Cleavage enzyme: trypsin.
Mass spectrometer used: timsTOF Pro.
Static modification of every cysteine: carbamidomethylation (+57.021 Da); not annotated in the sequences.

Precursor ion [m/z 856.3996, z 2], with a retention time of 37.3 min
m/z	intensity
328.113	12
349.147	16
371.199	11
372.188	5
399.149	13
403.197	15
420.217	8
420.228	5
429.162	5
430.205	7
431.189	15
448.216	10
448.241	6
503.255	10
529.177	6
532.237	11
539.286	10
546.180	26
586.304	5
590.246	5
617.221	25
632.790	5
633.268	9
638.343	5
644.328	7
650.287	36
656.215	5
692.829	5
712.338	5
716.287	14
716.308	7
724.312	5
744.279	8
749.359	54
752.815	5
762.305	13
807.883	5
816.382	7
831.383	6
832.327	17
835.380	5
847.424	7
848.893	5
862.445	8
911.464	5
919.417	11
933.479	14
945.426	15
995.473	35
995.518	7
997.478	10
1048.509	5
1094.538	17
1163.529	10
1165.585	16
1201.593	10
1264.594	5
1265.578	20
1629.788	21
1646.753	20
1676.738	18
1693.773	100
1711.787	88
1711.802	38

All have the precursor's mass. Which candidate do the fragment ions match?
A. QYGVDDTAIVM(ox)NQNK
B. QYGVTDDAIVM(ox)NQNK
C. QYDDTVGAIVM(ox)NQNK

Answer: B
Ion types: b and y; matched: 9 for A, 11 for B and 5 for C.

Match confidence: 0.99
Annotation: 1711.787 [parent]; 749.359 [y6]; 650.287 [y5]; 832.327 [b8-H2O]; 349.147 [b3]; 945.426 [b9-H2O]; 431.189 [b4-NH3]; 933.479 [y8]; 762.305 [b7-NH3]; 532.237 [b5-NH3]; 371.199 [y3-H2O]; 448.216 [b4]; 1163.529 [y10]; 503.255 [y4]; 633.268 [y5-NH3]; 862.445 [y7]; 430.205 [b4-H2O]; 1048.509 [y9]; 1264.594 [y11]; 632.790 [y11(2+)]; 372.188 [y3-NH3]